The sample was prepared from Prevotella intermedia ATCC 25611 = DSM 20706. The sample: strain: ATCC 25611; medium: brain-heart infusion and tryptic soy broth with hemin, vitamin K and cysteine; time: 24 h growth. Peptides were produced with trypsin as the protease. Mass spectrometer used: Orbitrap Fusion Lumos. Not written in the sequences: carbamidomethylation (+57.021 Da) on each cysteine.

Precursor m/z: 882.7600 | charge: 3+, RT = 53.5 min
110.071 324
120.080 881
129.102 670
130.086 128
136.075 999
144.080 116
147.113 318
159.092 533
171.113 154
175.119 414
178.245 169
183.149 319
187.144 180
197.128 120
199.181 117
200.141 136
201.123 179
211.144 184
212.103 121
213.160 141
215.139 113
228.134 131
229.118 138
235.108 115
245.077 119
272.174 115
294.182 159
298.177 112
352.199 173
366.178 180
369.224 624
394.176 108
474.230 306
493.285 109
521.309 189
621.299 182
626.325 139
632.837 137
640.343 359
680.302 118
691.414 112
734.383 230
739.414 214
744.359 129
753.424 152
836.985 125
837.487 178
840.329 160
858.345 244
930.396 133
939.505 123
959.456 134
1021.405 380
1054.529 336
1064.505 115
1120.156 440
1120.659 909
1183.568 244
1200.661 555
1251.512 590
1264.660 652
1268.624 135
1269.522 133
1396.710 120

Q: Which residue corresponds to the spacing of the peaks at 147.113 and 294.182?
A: gap=147.069; residue=phenylalanine (F); residue mass=147.068

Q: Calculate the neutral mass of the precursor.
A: From (m/z − 1.00728) × 3 we get 2645.258 Da.

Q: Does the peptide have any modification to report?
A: Yes, report oxidation on M17.

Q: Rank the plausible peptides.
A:
* DLHSGSTCYFTIPLSEM[Oxidation]GINIFK	0.99

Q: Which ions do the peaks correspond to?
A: 110.07 is imm(H); 120.08 is imm(F); 129.10 is y1-H2O; 130.09 is y1-NH3; 136.08 is imm(Y); 147.11 is y1; 201.12 is a2; 229.12 is b2; 294.18 is y2; 298.18 is PLS internal; 366.18 is b3; 521.31 is y4; 632.84 is y11++; 680.30 is b7-H2O; 691.41 is y6; 840.33 is b8-H2O; 858.35 is b8; 1021.41 is b9; 1054.53 is y9; 1200.66 is y11-CH4SO; 1251.51 is b11-H2O; 1264.66 is y11; 1269.52 is b11

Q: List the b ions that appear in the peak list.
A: b2, b3, b8, b9 and b11.

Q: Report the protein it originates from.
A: Uncharacterized protein (CUB97_09340, A0A2M8MB08), residues 350 to 372.

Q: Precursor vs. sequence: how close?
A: The calculated m/z is 882.7575, so the error is +2.9 ppm.

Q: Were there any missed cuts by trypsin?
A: No site was missed.